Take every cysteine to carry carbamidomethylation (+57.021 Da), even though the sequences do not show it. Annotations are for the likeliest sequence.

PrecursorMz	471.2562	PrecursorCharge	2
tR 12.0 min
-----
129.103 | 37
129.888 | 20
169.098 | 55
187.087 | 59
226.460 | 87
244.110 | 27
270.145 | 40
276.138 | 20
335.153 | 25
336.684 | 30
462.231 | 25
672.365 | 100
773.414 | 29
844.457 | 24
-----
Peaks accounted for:
462.23,y4
672.37,y6 +PI
336.68,y6++
773.41,y7 +T
844.46,y8 +A
169.10,b2 +PA
270.15,b3 +T
Proposed sequence: PATPIASER [confident, 99%]
Modified residues: none
Monoisotopic mass: 940.4978 Da
Precursor error: +0.1 ppm
Bonds covered: 4 of 8
Observed mass: 940.498 Da

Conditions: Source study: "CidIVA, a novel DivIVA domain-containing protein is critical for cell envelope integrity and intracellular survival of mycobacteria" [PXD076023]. Experimental condition: organism: Mycobacterium smegmatis; material: cell lysate immunoprecipitate; treatment: anti-FLAG pull-down; time: 12 h growth. Cleavage enzyme: trypsin. Peptides were fragmented with HCD and the spectra were recorded on orbitrap.